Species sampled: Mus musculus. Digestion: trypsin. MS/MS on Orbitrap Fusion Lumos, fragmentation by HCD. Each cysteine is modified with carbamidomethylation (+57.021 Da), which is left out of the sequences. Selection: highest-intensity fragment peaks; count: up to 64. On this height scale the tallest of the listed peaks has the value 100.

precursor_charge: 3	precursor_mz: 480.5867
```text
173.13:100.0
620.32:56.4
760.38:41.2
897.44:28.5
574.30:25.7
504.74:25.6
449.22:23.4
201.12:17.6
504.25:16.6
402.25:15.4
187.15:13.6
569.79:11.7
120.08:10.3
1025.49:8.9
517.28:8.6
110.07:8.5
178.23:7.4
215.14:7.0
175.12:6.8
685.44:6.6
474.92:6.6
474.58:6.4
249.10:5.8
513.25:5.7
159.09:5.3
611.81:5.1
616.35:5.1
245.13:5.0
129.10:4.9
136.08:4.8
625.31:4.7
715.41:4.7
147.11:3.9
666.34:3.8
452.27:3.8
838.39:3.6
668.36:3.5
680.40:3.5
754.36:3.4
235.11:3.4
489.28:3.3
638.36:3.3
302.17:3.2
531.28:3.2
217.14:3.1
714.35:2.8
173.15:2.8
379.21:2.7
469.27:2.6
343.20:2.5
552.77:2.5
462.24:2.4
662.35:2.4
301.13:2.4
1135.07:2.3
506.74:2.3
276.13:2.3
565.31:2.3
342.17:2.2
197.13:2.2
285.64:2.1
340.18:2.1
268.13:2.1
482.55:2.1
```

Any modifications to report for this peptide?
None to report.

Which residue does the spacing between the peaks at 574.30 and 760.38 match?
They sit 186.08 apart, and that matches tryptophan (W) (residue mass 186.08).

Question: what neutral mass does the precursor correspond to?
The calculation (m/z − 1.00728) × 3 returns 1438.738 Da.

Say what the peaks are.
ion	m/z
imm. H	110.07
imm. W	159.09
a2	173.13
y1	175.12
internal LT-CO	187.15
internal LT-H2O	197.13
b2	201.12
internal LT	215.14
b3	302.17
internal TLQ	343.20
internal LQH	379.21
y3	402.25
y7^2	449.22
b8^2	462.24
precursor-H2O^3	474.58
precursor-NH3^3	474.92
y8-H2O^2	504.25
y8-NH3^2	504.74
y8^2	513.25
y4	517.28
y9^2	569.79
y5	574.30
y10-NH3^2	611.81
y10^2	620.32
y6	760.38
y7	897.44
y8	1025.49

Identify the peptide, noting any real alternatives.
SLTLQHWGDVQR
Posterior probability: 99%